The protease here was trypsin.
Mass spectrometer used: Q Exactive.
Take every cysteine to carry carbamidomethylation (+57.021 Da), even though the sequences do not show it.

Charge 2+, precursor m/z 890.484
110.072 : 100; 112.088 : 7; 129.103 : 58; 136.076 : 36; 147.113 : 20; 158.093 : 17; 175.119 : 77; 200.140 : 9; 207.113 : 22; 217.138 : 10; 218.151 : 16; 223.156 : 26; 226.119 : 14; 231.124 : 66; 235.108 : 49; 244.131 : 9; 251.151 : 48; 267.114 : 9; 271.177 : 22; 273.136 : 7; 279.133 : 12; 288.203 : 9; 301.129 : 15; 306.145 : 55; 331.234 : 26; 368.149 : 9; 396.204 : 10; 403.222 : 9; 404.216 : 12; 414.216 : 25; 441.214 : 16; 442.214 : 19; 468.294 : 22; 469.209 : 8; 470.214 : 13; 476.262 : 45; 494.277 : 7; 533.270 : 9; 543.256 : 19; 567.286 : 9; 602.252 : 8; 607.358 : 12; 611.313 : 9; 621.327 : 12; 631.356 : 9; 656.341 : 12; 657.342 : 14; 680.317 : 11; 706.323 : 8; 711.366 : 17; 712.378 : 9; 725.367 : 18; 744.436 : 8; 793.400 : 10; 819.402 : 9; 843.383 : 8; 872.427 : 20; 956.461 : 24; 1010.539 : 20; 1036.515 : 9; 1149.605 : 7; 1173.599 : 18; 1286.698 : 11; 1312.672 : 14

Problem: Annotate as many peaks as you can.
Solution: 147.113 [y_1] | 218.151 [y_2] | 331.234 [y_3] | 468.294 [y_4] | 631.356 [y_5] | 744.436 [y_6] | 1010.539 [y_8] | 1173.599 [y_9] | 1286.698 [y_10] | 712.378 [y_11 2+] | 494.277 [b_4] | 607.358 [b_5] | 1036.515 [b_8] | 1149.605 [b_9] | 1312.672 [b_10] | 725.367 [b_11 2+] | 129.103 [y_1-H2O] | 200.140 [y_2-H2O] | 476.262 [b_4-H2O] | 414.216 [int. HLY] | 543.256 [int. LYHE] | 110.072 [imm. H] | 136.076 [imm. Y]

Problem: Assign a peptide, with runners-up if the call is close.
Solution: IDKHLYHELYHLAK
Assignment confidence: 99%